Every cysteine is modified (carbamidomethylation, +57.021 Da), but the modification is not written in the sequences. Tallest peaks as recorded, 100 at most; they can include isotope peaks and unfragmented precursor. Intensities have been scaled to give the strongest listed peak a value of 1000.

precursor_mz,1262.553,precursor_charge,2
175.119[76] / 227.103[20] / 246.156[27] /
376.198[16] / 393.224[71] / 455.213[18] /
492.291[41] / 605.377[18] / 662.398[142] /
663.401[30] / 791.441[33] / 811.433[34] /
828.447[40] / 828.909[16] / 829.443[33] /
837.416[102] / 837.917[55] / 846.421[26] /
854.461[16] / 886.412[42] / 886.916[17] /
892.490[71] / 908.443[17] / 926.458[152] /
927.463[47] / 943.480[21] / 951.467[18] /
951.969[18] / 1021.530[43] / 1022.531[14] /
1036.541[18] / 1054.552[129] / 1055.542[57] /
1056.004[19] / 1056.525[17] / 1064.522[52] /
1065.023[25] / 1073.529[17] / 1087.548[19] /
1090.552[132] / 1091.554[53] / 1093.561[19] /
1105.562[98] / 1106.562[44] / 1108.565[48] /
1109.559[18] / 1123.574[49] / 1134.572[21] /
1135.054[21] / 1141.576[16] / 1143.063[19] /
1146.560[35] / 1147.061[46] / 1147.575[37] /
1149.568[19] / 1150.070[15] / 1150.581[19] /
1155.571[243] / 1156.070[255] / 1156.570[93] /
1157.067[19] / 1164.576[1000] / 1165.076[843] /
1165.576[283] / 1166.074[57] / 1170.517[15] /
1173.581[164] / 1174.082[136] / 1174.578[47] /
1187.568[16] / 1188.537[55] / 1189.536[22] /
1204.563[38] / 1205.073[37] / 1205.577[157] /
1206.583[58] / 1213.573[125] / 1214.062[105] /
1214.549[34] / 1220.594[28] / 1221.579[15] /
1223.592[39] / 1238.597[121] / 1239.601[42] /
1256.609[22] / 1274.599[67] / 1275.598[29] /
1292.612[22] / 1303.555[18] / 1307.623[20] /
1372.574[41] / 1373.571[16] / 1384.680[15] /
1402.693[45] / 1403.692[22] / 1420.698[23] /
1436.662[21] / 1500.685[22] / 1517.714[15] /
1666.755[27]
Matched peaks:
1205.577,y11-H3PO4+
926.458,b8+
662.398,y6+
1090.552,y10-H3PO4+
1054.552,b9+
1213.573,prec-H3PO4++
1238.597,b11-H3PO4+
175.119,y1+
393.224,y3+
892.490,y8+
1206.583,y11-H3PO4+ 13C
1188.537,y10+
1091.554,y10-H3PO4+ 13C
1123.574,b10-H3PO4+
927.463,b8+ 13C
1021.530,y9+
886.412,y15-H3PO4++
1239.601,b11-H3PO4+ 13C
492.291,y4+
1372.574,y12-H3PO4+
811.433,b7+
791.441,y7+
663.401,y6+ 13C
246.156,y2+
1189.536,y10+ 13C
1500.685,y13-H3PO4+
1036.541,b9-H2O+
605.377,y5+
1303.555,y11+
455.213,internal PELD
886.916,y15-H3PO4++ 13C
908.443,b8-H2O+
1373.571,y12-H3PO4+ 13C
376.198,y3-NH3+
1170.517,y10-H2O+
1022.531,y9+ 13C
Suggested sequence: SLPELDRDKS[Phospho]DS[Phospho]ETEGLVFAR
Reliability: good
Mods: phosphorylation on S10 and phosphorylation on S12
Elemental formula: C100H164N28O44P2
Monoisotopic mass: 2523.0931 Da
Backbone bonds with an ion: 14 of 20
Species: Mus musculus
Precursor neutral mass: 2523.091 Da
Order not shown by the fragments: S1-R7

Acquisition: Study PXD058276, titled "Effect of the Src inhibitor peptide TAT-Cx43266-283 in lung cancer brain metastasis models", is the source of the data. The sample was obtained from Mus musculus. The digestion used trypsin. Acquired on Q Exactive.